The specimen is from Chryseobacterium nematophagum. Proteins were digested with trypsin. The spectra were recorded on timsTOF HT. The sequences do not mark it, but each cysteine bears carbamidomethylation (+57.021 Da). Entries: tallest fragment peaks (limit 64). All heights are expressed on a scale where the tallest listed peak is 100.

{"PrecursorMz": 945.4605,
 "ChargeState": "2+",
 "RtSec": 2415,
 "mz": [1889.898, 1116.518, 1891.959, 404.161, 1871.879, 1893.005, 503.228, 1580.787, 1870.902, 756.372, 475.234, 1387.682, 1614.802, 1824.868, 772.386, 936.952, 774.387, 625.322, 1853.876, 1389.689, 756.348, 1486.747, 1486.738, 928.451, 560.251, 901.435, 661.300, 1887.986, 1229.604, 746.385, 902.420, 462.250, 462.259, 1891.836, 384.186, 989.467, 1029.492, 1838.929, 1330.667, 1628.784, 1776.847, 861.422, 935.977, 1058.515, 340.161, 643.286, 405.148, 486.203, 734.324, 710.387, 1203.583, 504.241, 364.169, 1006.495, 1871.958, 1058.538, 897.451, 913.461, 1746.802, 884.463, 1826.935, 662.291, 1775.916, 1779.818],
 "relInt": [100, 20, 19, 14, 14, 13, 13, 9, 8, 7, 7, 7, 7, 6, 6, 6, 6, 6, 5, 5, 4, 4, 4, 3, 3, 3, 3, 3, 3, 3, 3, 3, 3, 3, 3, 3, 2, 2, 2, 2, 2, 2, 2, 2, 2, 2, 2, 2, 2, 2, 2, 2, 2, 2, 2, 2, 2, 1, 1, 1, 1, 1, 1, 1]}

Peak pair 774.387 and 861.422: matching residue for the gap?
Taking the difference yields 87.035, in agreement with serine (S), residue mass 87.032.

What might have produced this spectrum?
M(ox)QQVGTISQEFYTDVK (prob. 0.99)

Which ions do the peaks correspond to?
m/z 462.26: y4
m/z 625.32: y5
m/z 772.39: y6
m/z 901.44: y7
m/z 1029.49: y8
m/z 1116.52: y9
m/z 1229.60: y10
m/z 1330.67: y11
m/z 1387.68: y12
m/z 1486.74: y13
m/z 1614.80: y14
m/z 404.16: b3
m/z 503.23: b4
m/z 560.25: b5
m/z 661.30: b6
m/z 774.39: b7
m/z 861.42: b8
m/z 989.47: b9
m/z 340.16: b3-CH4SO
m/z 486.20: b4-NH3
m/z 643.29: b6-H2O
m/z 710.39: b7-CH4SO
m/z 756.37: b7-H2O
m/z 475.23: a4
m/z 746.39: a7
m/z 913.46: precursor-CH4SO^2
m/z 936.95: precursor-NH3^2
m/z 1889.90: precursor